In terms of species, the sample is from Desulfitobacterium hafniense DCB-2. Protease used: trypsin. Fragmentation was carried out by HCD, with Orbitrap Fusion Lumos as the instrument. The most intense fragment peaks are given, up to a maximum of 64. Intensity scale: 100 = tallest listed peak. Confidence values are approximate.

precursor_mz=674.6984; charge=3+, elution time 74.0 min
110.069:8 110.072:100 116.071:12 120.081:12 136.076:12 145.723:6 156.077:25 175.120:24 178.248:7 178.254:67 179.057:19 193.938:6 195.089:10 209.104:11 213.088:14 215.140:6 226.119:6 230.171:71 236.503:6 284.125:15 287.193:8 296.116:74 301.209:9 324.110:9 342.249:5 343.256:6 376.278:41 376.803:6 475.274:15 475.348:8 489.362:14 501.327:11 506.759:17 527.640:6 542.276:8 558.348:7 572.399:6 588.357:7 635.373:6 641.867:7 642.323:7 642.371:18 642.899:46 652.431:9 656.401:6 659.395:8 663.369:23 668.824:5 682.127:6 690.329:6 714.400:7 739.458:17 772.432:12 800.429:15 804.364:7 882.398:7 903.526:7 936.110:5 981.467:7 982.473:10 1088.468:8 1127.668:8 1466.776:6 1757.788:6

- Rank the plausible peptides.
  (+229.16)-FQGTHPDAEASYIK(+229.16)
Posterior probability: 0.99

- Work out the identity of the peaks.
  imm H 110.07, cleaved tag 230.17, y(1) 376.28, b(4) 663.37, b(7)^2 506.76, y(4) 739.46, b(5) 800.43, internal-PDA 284.13, y(2) 489.36, a(5) 772.43, imm F 120.08, imm Y 136.08, y(3) 652.43, b(8)^2 542.28, b(10)^2 642.32, a(4) 635.37